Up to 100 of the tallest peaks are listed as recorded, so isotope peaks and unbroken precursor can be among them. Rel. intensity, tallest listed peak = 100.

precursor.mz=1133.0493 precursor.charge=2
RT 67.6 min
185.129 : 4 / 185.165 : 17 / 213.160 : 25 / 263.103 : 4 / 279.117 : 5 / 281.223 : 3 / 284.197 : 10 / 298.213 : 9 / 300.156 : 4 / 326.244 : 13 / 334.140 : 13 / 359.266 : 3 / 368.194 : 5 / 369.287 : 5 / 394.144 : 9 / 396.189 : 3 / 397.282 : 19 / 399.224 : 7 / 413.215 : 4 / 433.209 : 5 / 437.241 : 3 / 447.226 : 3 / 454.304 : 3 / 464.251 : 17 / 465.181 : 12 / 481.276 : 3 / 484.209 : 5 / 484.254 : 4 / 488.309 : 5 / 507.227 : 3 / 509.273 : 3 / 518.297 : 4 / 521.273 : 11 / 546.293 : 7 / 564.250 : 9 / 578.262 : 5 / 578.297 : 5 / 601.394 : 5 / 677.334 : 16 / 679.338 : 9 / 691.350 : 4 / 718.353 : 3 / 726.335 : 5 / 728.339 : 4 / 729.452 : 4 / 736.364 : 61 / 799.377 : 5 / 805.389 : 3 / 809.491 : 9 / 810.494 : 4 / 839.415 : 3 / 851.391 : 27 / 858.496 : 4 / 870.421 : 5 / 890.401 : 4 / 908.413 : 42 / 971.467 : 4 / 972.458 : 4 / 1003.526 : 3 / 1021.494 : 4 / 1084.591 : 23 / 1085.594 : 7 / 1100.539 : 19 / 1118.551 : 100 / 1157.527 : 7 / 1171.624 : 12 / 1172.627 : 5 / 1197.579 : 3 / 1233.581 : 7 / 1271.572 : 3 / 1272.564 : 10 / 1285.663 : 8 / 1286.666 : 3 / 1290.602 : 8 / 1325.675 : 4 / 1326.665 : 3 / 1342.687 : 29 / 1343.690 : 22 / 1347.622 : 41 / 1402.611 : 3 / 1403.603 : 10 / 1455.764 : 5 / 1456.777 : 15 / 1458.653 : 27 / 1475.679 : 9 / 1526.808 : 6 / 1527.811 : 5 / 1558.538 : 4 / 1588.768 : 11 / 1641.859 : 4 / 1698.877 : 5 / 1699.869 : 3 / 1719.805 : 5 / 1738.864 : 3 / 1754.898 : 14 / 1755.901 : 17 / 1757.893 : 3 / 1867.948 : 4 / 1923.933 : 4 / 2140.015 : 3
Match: VIADFMIQGGDPLGN[Deamidated]GTGGPGYK (0.99)
Molecular formula: C100H153N25O33S; Mass error: +2.5 ppm; Bond coverage: 18 of 22; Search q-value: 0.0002
Peaks accounted for: 464.251 (y4), 521.273 (y5 +G), 578.297 (y6 +G), 679.338 (y7 +T), 736.364 (y8 +G), 851.391 (y9 +N[Deamidated]), 908.413 (y10 +G), 1021.494 (y11 +L), 1118.551 (y12 +P), 1233.581 (y13 +D), 1290.602 (y14 +G), 1347.622 (y15 +G), 1475.679 (y16 +Q), 1588.768 (y17 +I), 1719.805 (y18 +M), 213.160 (b2 +VI), 284.197 (b3 +A), 399.224 (b4 +D), 546.293 (b5 +F), 677.334 (b6 +M), 447.226 (y4-NH3), 718.353 (y8-H2O), 890.401 (y10-H2O), 1100.539 (y12-H2O), 1458.653 (y16-NH3), 185.165 (a2), 518.297 (a5), 185.129 (internal IA), 263.103 (internal DF), 279.117 (internal FM), 300.156 (internal IAD), 334.140 (internal ADF), 394.144 (internal DFM), 465.181 (internal ADFM), 507.227 (internal DFMI)

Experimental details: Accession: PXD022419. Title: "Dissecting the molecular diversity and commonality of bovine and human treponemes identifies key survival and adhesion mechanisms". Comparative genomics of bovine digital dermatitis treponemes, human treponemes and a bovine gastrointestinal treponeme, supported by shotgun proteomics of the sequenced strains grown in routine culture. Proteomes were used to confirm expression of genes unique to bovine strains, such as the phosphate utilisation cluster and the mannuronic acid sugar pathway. Recorded for this sample: organism: Treponema phagedenis; material: cell pellet. Enzymatic digestion was performed using trypsin. The mass spectrometer used for acquisition was Q Exactive.